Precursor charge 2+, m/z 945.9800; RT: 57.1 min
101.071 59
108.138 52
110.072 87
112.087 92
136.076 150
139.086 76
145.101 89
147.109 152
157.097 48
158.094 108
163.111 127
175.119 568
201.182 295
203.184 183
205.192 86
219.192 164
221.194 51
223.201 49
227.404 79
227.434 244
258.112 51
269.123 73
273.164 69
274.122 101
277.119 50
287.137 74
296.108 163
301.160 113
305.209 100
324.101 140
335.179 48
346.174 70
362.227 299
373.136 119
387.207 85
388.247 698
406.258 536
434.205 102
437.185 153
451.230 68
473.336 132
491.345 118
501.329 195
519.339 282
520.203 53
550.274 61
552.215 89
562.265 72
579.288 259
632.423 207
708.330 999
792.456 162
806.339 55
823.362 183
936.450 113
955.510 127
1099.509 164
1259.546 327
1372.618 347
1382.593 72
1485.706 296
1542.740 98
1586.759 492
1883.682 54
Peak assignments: 101.07 is immonium Q, 112.09 is immonium R-NH3, 136.08 is immonium Y, 158.09 is y1-NH3, 175.12 is y1, 274.12 is int. IC[+57.0215], 277.12 is int. FE, 287.14 is y2-NH3, 296.11 is int. C[+57.0215]Y-CO, 324.10 is int. C[+57.0215]Y, 373.14 is int. DEQ, 387.21 is int. IIC[+57.0215], 406.26 is b1, 434.21 is y3-NH3, 437.19 is int. IC[+57.0215]Y, 451.23 is y3, 491.35 is a2, 501.33 is b2-H2O, 519.34 is b2, 520.20 is int. DEQF, 552.22 is int. C[+57.0215]YID, 562.27 is y4-NH3, 579.29 is y4, 632.42 is b3, 708.33 is y5, 792.46 is b4, 806.34 is y6-NH3, 823.36 is y6, 936.45 is y7, 955.51 is b5, 1099.51 is y8, 1259.55 is y9, 1372.62 is y10, 1485.71 is y11
Candidate sequences:
#1 [+304.2054]-TIIC[+57.0215]YIDEQFER: 99%
Mods: an iTRAQ 8-plex tag on the N-terminus and carbamidomethylation on C4
Molecular formula: C77[13C]7H131N20[15N]O26S
Intensity explained: 61%
Backbone bonds with an ion: 10 of 11
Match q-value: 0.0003
Protein: Septin (SEPTIN2, A0A452G8J5)
Taxon: Capra hircus
Neutral mass: 1889.945 Da
Order not fixed by the main ion series: F10-E11

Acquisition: The specimen is from Capra hircus. Experimental condition: strain: Anhui white goat; material: ovary; itraq mix: prepubertal and pubertal ovaries. Cleavage enzyme: trypsin. The peptides were measured on Q Exactive HF.